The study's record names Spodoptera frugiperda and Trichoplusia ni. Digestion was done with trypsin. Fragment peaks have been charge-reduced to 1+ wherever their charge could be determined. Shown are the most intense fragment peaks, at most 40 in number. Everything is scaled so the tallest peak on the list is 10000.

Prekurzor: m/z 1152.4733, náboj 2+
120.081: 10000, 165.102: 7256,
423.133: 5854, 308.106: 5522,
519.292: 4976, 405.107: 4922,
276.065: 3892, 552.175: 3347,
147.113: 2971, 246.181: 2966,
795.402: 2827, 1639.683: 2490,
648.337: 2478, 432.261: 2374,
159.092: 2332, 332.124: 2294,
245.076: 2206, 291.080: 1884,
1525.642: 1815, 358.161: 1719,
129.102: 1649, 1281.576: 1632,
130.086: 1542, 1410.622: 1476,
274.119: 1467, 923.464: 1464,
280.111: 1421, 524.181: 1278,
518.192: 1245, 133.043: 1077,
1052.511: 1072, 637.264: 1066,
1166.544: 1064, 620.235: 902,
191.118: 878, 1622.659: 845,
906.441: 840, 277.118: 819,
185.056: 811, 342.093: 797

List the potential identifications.
FC[+57.0215]DELNDEDNEQFESWVK
Assignment confidence: secure, 99%

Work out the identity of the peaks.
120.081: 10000 [F immonium], 165.102: 7256 [none],
423.133: 5854 [b3], 308.106: 5522 [b2],
519.292: 4976 [y4], 405.107: 4922 [internal C[+57.0215]DE],
276.065: 3892 [internal C[+57.0215]D], 552.175: 3347 [b4],
147.113: 2971 [y1], 246.181: 2966 [y2],
795.402: 2827 [y6], 1639.683: 2490 [y13],
648.337: 2478 [y5], 432.261: 2374 [y3],
159.092: 2332 [W immonium], 332.124: 2294 [none],
245.076: 2206 [internal DE], 291.080: 1884 [none],
1525.642: 1815 [y12], 358.161: 1719 [internal DEL],
129.102: 1649 [y1-H2O], 1281.576: 1632 [y10],
130.086: 1542 [y1-NH3], 1410.622: 1476 [y11],
274.119: 1467 [internal SW], 923.464: 1464 [y7],
280.111: 1421 [a2], 524.181: 1278 [a4],
518.192: 1245 [internal C[+57.0215]DEL], 133.043: 1077 [C(cam) immonium],
1052.511: 1072 [y8], 637.264: 1066 [none],
1166.544: 1064 [y9], 620.235: 902 [none],
191.118: 878 [none], 1622.659: 845 [y13-NH3],
906.441: 840 [y7-NH3], 277.118: 819 [internal FE],
185.056: 811 [none], 342.093: 797 [none]

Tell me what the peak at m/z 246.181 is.
It is y2 at m/z 246.181: the last 2 residues (VK), charge 1+.